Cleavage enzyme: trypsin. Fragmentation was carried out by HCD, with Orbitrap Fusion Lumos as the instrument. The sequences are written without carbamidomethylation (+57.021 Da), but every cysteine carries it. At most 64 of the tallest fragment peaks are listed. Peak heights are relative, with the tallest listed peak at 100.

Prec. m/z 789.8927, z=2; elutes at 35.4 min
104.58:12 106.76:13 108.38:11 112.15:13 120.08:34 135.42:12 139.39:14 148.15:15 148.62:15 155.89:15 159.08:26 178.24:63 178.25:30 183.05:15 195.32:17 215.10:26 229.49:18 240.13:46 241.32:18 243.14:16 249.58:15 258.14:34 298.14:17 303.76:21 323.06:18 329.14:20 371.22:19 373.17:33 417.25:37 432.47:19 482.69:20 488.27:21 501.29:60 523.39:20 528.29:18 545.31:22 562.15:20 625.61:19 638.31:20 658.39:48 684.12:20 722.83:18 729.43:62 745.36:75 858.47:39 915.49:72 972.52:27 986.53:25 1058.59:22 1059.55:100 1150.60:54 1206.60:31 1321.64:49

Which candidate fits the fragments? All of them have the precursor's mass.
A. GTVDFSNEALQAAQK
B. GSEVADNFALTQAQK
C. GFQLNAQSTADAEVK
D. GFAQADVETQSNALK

GTVDFSNEALQAAQK, listed as A.

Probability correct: 99%
Peak assignments:
417.25 y4
545.31 y5
658.39 y6
729.43 y7
858.47 y8
972.52 y9
1059.55 y10
1206.60 y11
1321.64 y12
159.08 b2
258.14 b3
373.17 b4
240.13 b3-H2O
120.08 imm F